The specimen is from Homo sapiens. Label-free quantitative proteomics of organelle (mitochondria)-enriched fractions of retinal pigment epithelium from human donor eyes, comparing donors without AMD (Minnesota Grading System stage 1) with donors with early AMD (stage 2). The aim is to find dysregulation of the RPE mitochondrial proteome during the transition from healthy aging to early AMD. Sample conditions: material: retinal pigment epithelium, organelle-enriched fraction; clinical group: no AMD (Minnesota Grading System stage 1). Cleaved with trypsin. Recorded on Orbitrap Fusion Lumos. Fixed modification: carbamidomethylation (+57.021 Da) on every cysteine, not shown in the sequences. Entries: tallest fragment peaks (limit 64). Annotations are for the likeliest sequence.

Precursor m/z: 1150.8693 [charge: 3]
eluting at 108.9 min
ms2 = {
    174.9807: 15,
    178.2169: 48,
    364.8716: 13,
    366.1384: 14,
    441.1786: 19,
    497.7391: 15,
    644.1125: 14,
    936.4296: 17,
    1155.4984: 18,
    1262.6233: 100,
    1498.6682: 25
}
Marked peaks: y10 at 1262.62, b4 at 441.18, b11 at 1155.50, b14 +MLV at 1498.67
First choice: SSEHINEGETAMLVCKSESVPPVTDWAWYK, 60%